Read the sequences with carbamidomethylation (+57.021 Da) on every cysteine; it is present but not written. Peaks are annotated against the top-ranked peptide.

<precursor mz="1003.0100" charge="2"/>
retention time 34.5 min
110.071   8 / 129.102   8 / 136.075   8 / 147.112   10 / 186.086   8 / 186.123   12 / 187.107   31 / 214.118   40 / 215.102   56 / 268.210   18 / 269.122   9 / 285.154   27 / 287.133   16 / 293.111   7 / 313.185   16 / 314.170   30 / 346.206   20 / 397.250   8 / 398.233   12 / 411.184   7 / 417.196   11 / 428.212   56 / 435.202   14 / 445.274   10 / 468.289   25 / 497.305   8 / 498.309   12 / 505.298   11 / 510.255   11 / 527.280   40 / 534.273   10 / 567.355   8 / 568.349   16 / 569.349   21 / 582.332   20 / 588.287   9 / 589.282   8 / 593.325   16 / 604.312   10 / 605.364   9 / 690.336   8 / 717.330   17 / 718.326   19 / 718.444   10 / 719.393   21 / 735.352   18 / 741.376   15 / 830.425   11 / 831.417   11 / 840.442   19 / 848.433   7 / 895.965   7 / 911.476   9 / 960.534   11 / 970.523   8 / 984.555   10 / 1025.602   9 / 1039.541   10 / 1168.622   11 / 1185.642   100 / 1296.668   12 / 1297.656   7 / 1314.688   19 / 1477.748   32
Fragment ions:
y1 +K: 147.112
y3 +AQ: 346.206
y4 +V: 445.274
y5 +H: 582.332
y6 +H: 719.393
y8 +LQ: 960.534
y10 +PQ: 1185.642
y10++: 593.325
y11 +E: 1314.688
y12 +Y: 1477.748
b2 +DV: 215.102
b3 +V: 314.170
b4 +N: 428.212
b5 +V: 527.280
b6 +Y: 690.336
y1-H2O: 129.102
y7-NH3: 830.425
y10-NH3: 1168.622
y11-H2O: 1296.668
y11-NH3: 1297.656
b4-NH3: 411.184
b5-NH3: 510.255
a2: 187.107
internal-VN-CO: 186.123
internal-VN: 214.118
internal-YE: 293.111
internal-VVN: 313.185
internal-PQLQHH: 741.376
imm H: 110.071
imm Y: 136.075
Proposed sequence: DVVNVYEPQLQHHVAQK as its M+1 isotope - 0.90
Elemental formula: C89H138N26O27 | Theoretical neutral mass: 2003.0225 Da | Share of listed intensity explained: 61% | Protein's organism: Homo sapiens

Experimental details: Taxon: Homo sapiens. Sample details: strain: HEK293; material: cells; extract: total proteome; method: SILAC labelling; fraction: 10. The digest was prepared with trypsin. Peptides were fragmented with HCD.